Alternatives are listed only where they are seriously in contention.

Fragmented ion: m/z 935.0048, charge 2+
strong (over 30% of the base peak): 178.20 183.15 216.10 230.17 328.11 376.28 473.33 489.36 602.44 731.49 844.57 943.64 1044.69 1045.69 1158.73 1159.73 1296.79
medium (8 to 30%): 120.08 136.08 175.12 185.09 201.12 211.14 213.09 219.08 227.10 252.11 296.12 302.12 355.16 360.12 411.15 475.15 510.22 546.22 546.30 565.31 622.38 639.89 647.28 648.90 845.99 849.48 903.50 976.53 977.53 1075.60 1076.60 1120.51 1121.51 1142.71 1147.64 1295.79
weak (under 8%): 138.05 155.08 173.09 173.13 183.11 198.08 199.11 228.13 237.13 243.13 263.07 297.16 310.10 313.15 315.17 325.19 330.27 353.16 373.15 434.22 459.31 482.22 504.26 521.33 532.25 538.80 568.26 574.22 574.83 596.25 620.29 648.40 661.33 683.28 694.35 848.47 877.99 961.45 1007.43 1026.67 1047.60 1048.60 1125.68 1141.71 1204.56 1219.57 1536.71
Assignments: a2 at 185.09 | b2 at 213.09 | cleaved tag at 230.17 | internal-NTV-H2O at 297.16 | b3-H2O at 310.10 | internal-NTV at 315.17 | b3 at 328.11 | internal-HNT at 353.16 | internal-PDM(ox) at 360.12 | y1 at 376.28 | b4-CH4SO at 411.15 | b4 at 475.15 | y2 at 489.36 | b5-CH4SO at 510.22 | a5 at 546.22 | b5 at 574.22 | internal-PDM(ox)VH at 596.25 | y3 at 602.44 | y9-NH3^2 at 639.89 | b6-CH4SO at 647.28 | y9^2 at 648.40 | y4 at 731.49 | y5 at 844.57 | y6 at 943.64 | b9-H2O at 1007.43 | y7-H2O at 1026.67 | y7 at 1044.69 | y7 iso1 at 1045.69 | b10-H2O at 1120.51 | b10-H2O iso1 at 1121.51 | y8-NH3 at 1141.71 | y8 at 1158.73 | y9 at 1295.79
Sequence: DPDM(ox)VHNTVLELIK(tmt) (prob. 99%)
Modifications: oxidation on M4 and a TMT 6/10/11-plex tag on K14
Chemical formula: C79[13C]4H138N19[15N]O26S
Calculated mass: 1867.9916 Da
Explained intensity: 48%
Species: Mus musculus
Precursor neutral mass: 1867.995 Da
Order not shown by the fragments: D1-P2

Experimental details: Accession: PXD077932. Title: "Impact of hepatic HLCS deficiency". organism=Mus musculus. Sample conditions: run type: fraction series; material: liver; genotype: Hlcs floxed; time: 24 h fasted; tmt mix: eGFP-injected control and iCre-injected Hlcs liver knockout; fraction: 14. Digestion: trypsin. Peptides were fragmented with HCD and the spectra were recorded on Orbitrap Fusion Lumos.